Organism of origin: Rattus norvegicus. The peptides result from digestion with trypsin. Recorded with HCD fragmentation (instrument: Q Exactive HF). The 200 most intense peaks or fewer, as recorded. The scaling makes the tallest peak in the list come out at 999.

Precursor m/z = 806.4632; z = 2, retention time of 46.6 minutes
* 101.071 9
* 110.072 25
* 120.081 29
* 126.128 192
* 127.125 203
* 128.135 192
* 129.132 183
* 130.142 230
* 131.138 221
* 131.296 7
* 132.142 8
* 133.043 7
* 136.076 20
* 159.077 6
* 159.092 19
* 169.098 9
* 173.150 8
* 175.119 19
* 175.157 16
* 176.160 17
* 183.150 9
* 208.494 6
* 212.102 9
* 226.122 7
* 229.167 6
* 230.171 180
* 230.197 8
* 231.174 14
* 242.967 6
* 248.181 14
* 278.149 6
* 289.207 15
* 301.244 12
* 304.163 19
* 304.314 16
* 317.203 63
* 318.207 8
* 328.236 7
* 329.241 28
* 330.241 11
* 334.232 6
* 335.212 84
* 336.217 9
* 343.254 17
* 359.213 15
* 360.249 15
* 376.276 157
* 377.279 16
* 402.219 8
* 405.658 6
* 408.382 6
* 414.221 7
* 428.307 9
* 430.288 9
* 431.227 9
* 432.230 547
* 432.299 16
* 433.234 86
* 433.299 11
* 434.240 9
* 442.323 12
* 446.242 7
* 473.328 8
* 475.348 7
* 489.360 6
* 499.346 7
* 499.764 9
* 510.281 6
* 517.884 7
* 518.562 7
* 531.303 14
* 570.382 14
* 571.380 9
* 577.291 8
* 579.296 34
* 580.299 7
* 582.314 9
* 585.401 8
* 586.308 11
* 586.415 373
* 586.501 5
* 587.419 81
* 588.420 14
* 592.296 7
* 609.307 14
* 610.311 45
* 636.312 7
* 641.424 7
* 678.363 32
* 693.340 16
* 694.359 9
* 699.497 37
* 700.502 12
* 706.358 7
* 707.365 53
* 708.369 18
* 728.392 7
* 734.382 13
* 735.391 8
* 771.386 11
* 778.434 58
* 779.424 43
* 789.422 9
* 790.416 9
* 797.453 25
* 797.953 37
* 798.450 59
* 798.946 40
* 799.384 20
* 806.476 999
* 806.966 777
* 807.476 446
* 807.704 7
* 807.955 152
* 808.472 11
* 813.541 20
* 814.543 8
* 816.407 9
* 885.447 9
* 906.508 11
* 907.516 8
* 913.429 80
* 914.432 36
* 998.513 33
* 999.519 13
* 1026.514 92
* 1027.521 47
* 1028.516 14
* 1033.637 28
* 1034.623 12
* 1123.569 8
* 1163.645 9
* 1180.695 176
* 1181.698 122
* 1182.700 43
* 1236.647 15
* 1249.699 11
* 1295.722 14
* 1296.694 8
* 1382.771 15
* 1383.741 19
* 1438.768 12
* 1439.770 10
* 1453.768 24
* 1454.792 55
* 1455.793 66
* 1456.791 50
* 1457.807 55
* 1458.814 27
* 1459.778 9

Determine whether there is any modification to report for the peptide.
Yes. Modification list: a TMT 6/10/11-plex tag on the N-terminus, deamidation on N2 and a TMT 6/10/11-plex tag on K10.

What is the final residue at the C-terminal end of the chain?
K, lysine.

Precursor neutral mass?
Mass (neutral) 1610.912 Da, computed as (m/z − 1.00728) × 2.

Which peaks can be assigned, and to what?
120.08 = imm(F) | 126.13 = reporter ion | 127.13 = reporter ion | 128.14 = reporter ion | 129.13 = reporter ion | 130.14 = reporter ion | 131.14 = reporter ion | 132.14 = reporter ion 13C | 136.08 = imm(Y) | 230.17 = intact tag | 231.17 = intact tag 13C | 289.21 = a1 | 317.20 = b1 | 318.21 = b1 13C | 376.28 = y1 | 377.28 = y1 13C | 414.22 = b2-H2O | 432.23 = b2 | 433.23 = b2 13C | 434.24 = b2 13C2 | 489.36 = y2 | 579.30 = b3 | 580.30 = b3 13C | 586.42 = y3 | 587.42 = y3 13C | 588.42 = y3 13C2 | 699.50 = y4 | 700.50 = y4 13C | 771.39 = a5 | 797.45 = precursor-H2O++ | 797.95 = precursor-NH3++ | 798.45 = precursor-NH3++ 13C | 798.95 = precursor-NH3++ 13C2 | 799.38 = b5 | 813.54 = y5 | 814.54 = y5 13C | 913.43 = b6 | 914.43 = b6 13C | 998.51 = a7 | 999.52 = a7 13C | 1026.51 = b7 | 1027.52 = b7 13C | 1028.52 = b7 13C2 | 1123.57 = b8 | 1180.70 = y8 | 1181.70 = y8 13C | 1182.70 = y8 13C2 | 1236.65 = b9 | 1295.72 = y9

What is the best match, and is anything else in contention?
[+229.1629]-SN[+0.9840]FGYNIPLK[+229.1629] 99%

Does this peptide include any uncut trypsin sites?
Zero missed sites.